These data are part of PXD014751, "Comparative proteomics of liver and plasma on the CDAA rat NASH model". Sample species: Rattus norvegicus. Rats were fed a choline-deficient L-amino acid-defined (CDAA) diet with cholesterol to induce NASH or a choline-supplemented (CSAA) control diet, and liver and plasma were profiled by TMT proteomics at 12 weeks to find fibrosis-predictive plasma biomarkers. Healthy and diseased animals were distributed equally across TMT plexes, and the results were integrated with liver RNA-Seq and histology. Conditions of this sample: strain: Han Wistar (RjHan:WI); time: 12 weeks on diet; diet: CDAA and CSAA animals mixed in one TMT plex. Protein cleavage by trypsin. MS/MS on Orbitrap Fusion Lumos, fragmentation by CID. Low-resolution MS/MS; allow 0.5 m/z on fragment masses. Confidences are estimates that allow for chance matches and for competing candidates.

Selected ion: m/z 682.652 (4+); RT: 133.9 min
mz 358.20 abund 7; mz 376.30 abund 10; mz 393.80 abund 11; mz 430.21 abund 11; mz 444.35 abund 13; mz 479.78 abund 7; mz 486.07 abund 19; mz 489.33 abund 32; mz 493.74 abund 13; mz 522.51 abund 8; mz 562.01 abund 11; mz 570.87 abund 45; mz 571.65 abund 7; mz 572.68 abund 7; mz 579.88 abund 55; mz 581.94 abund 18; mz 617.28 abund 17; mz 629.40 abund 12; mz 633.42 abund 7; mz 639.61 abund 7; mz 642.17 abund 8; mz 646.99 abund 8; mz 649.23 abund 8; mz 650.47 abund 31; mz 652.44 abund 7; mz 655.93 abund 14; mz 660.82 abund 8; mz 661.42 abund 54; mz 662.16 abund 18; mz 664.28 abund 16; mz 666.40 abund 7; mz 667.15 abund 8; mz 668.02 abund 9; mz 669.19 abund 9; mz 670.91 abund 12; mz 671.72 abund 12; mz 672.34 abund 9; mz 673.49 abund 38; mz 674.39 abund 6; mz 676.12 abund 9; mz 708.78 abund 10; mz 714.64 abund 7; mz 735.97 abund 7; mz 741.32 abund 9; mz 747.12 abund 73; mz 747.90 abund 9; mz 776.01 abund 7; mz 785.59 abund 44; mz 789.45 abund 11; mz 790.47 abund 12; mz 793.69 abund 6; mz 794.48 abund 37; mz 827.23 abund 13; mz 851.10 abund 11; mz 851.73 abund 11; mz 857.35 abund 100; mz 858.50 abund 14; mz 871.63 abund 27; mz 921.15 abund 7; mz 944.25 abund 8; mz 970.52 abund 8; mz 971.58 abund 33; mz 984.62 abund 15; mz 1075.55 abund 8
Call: (tmt)-K(tmt)QATVGDVNTDRPGLLDLK(tmt) (prob. 99%)
Modifications: a TMT 6/10/11-plex tag on the N-terminus, a TMT 6/10/11-plex tag on K1 and a TMT 6/10/11-plex tag on K19
Intensity explained: 36%
Measured neutral mass: 2726.579 Da
Specificity: one end was not made by the enzyme
Stretches of unproven order: Q2-A3, T4-V5, N9-D11, P13-D17
Labelled peaks: 747.12 = b17(3+) | 579.88 = b7(2+) | 785.59 = y12(2+) | 794.48 = b11(2+) | 971.58 = y16(2+) | 489.33 = y2 | 871.63 = y14(2+) | 984.62 = y7 | 493.74 = b5(2+) | 444.35 = b4(2+) or y6(2+) | 629.40 = b8(2+) | 393.80 = b3(2+) | 376.30 = y1 | 522.51 = b6(2+) | 714.64 = y18(3+) | 735.97 = y11(2+)